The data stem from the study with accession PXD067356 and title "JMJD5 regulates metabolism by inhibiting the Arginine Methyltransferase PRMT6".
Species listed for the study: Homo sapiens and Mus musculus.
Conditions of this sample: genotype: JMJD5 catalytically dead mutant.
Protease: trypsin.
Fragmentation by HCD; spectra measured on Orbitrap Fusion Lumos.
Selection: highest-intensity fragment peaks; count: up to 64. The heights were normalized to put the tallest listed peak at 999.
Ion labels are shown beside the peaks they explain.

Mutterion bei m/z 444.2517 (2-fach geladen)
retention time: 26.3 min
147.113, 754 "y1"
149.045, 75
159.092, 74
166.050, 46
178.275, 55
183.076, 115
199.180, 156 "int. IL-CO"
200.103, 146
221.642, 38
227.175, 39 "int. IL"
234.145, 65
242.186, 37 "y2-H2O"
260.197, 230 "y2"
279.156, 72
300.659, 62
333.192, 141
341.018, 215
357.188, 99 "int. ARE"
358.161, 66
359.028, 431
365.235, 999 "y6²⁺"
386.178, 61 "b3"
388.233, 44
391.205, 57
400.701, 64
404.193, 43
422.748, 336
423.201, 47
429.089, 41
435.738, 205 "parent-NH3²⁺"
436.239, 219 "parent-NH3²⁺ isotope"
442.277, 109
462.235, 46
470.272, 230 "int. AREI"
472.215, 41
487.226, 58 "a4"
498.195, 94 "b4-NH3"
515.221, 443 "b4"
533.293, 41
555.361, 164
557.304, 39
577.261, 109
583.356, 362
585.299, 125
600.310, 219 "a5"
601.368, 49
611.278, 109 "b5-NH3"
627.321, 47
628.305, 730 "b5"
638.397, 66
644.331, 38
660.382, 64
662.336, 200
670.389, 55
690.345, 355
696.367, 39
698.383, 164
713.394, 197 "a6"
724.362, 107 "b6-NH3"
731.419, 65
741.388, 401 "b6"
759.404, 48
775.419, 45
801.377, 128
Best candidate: (+43.01)-DAREILK
P(correct): 75%